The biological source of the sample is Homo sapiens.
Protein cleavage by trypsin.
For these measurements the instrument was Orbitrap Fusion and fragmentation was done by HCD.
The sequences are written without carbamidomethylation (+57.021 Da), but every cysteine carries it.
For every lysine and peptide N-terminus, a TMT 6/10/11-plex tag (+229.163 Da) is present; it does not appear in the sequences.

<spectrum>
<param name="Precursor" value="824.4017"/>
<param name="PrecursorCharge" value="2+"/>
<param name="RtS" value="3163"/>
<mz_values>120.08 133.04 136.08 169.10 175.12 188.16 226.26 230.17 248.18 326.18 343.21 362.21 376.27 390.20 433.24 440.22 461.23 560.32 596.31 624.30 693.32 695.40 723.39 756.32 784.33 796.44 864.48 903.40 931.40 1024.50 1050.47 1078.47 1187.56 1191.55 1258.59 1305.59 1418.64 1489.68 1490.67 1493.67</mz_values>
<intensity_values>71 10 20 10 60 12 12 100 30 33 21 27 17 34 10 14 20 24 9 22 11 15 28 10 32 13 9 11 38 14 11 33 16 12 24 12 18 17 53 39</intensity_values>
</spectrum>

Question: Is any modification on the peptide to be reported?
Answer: The answer is no.

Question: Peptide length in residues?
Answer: Number of residues: 11.

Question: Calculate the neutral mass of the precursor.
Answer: 1646.789 Da, from (m/z − 1.00728) × 2.

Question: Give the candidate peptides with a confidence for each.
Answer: CAYCFFLNPAR, 0.99

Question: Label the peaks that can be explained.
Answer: 175.12 [y1] | 343.21 [y3] | 864.48 [y7] | 1024.50 [y8] | 1187.56 [y9] | 1258.59 [y10] | 390.20 [b1] | 461.23 [b2] | 624.30 [b3] | 784.33 [b4] | 931.40 [b5] | 1078.47 [b6] | 1191.55 [b7] | 1305.59 [b8] | 326.18 [y3-NH3] | 440.22 [y4-NH3] | 362.21 [a1] | 433.24 [a2] | 596.31 [a3] | 903.40 [a5] | 1050.47 [a6] | 169.10 [internal PA] | 120.08 [imm F] | 133.04 [imm C(cam)] | 136.08 [imm Y] | 230.17 [cleaved tag]

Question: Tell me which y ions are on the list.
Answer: y1, y3, y7, y8, y9 and y10.

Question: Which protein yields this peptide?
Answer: Endoplasmic reticulum junction formation protein lunapark (LNPK, Q9C0E8), residues 298 to 308.